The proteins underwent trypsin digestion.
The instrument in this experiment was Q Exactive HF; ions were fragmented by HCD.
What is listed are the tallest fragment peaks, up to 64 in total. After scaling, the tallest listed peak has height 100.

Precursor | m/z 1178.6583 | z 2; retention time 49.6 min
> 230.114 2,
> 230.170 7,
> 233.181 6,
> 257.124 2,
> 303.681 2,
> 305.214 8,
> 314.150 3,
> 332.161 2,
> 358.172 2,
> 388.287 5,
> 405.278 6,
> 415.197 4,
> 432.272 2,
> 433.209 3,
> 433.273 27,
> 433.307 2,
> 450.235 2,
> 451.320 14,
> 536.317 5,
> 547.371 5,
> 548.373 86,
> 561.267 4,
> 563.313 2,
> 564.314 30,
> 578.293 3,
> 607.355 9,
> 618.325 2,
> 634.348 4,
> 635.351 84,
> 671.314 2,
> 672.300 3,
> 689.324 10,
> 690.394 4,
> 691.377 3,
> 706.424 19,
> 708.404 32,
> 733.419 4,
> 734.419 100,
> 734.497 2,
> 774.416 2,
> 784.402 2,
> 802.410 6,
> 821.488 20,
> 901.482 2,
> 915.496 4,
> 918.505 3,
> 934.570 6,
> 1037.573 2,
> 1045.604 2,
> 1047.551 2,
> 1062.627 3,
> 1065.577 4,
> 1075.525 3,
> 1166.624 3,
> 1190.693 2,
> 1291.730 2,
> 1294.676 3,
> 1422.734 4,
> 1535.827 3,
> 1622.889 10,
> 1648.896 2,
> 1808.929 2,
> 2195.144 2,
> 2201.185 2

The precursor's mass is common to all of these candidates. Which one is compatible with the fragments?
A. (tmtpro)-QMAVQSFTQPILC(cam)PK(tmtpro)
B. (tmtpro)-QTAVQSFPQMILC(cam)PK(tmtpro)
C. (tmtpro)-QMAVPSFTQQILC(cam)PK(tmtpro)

Best fit: C

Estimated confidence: confident
Annotation:
- 230.11: int TQ
- 257.12: int QQ
- 305.21: intact tag
- 314.15: int PSF-H2O
- 332.16: int PSF
- 358.17: int TQQ
- 405.28: a1+
- 433.21: int PSFT
- 433.27: b1+
- 433.31: y1-H2O+
- 451.32: y1+
- 536.32: a2+
- 548.37: y2+
- 561.27: int PSFTQ
- 564.31: b2+
- 607.36: a3+
- 618.33: b3-NH3+
- 635.35: b3+
- 689.32: int PSFTQQ
- 690.39: y3-H2O+
- 691.38: y3-NH3+
- 706.42: a4+
- 708.40: y3+
- 734.42: b4+
- 821.49: y4+
- 901.48: b6-NH3+
- 918.51: b6+
- 934.57: y5+
- 1037.57: a7+
- 1045.60: y6-NH3+
- 1047.55: b7-H2O+
- 1062.63: y6+
- 1065.58: b7+
- 1166.62: b8+
- 1190.69: y7+
- 1291.73: y8+
- 1294.68: b9+
- 1422.73: b10+
- 1535.83: b11+
- 1622.89: y11+
- 1648.90: b12+
- 1808.93: b13+